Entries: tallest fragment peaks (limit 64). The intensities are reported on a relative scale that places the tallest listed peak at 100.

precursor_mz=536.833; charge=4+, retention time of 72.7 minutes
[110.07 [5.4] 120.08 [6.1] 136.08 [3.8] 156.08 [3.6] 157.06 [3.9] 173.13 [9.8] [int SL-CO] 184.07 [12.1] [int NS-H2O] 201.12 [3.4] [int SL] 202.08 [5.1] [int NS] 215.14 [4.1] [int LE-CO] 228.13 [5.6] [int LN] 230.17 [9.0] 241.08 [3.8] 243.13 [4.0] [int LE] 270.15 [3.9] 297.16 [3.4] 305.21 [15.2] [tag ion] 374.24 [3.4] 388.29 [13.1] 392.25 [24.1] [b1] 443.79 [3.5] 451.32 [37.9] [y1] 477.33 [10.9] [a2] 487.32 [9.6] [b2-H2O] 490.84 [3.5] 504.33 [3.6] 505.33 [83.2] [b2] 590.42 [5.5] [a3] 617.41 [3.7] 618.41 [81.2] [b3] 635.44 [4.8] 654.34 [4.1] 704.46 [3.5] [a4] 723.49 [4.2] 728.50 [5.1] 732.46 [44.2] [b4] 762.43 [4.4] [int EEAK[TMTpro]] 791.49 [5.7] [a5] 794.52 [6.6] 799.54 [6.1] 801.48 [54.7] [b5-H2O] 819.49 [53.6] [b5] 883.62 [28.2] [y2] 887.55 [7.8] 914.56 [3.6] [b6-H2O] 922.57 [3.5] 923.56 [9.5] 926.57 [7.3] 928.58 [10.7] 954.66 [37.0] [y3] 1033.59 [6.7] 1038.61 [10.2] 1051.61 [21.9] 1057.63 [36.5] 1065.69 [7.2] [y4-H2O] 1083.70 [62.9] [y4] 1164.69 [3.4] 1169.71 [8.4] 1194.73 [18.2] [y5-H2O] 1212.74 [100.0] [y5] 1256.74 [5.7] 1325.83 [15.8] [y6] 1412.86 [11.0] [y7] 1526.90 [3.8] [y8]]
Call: [TMTpro]-SLLNSLEEAK[TMTpro]K[TMTpro] (high)
Modified residues: a TMTpro tag on the N-terminus, a TMTpro tag on K10 and a TMTpro tag on K11
Chemical formula: C77[13C]21H169N17[15N]6O28
Bonds covered: 10 of 10
Source protein: Clusterin (Clu, P05371)
Location: 68-78
Organism: Rattus norvegicus
Measured neutral mass: 2143.303 Da
Order not shown by the fragments: none

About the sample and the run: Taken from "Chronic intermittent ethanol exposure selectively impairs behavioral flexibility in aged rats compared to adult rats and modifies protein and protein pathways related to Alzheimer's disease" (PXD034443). organism=Rattus norvegicus. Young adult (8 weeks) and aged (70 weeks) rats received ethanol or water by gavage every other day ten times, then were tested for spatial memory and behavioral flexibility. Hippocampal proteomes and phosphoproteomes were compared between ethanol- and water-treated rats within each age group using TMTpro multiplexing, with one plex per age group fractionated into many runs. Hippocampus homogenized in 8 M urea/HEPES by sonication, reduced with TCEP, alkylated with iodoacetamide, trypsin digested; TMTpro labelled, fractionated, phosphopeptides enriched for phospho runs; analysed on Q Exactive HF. The sample: material: hippocampus; time: young adult (8 weeks old at start); tmt mix: ethanol gavage and water gavage rats; fraction: 12. Digestion was done with trypsin. Run on Q Exactive HF.